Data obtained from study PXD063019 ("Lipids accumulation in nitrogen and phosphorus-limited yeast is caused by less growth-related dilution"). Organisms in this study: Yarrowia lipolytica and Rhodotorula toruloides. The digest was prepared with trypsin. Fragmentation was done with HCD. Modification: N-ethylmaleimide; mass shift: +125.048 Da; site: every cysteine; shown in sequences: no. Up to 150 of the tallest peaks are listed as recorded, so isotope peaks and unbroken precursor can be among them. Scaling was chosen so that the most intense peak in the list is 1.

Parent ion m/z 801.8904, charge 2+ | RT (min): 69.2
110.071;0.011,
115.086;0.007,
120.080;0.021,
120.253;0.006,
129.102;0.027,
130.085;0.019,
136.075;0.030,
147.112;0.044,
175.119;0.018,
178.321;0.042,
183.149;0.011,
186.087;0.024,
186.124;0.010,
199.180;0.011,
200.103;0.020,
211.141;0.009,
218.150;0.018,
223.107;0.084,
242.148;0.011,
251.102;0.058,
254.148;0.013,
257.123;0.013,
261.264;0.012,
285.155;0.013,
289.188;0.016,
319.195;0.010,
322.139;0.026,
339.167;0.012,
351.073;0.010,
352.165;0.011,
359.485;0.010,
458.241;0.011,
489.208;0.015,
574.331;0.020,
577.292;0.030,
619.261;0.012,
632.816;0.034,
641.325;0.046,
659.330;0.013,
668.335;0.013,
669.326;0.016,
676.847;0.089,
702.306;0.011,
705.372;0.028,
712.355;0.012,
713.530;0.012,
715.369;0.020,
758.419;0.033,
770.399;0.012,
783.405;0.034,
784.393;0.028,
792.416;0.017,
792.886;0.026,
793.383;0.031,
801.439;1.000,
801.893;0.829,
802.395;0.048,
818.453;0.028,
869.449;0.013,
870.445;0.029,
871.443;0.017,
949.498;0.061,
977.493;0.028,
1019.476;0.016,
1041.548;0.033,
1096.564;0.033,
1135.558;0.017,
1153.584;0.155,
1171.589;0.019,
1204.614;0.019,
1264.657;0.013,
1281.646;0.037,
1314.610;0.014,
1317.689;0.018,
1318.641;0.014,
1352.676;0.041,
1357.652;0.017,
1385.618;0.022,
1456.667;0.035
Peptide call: SYAQGFMLMREAAK, 0.99
Observed mass: 1601.766 Da
Order not fixed by the main ion series: S1-Y2, R10-E11
Fragment assignments: {"120.080": "imm. F", "129.102": "y_1-H2O", "130.085": "y_1-NH3", "136.075": "imm. Y", "147.112": "y_1", "186.087": "internal-QG", "200.103": "internal-AQ", "218.150": "y_2", "223.107": "a_2", "251.102": "b_2", "257.123": "internal-AQG", "289.188": "y_3", "322.139": "b_3", "489.208": "b_5-H2O", "574.331": "y_5", "577.292": "y_10^2", "632.816": "y_11-NH3^2", "641.325": "y_11^2", "668.335": "y_12-NH3^2", "676.847": "y_12^2", "705.372": "y_6", "792.886": "prec-H2O^2", "793.383": "prec-NH3^2", "801.893": "prec^2", "802.395": "prec^2 M+1", "818.453": "y_7", "949.498": "y_8", "1096.564": "y_9", "1135.558": "y_10-H2O", "1153.584": "y_10", "1281.646": "y_11", "1314.610": "b_11", "1352.676": "y_12", "1385.618": "b_12", "1456.667": "b_13"}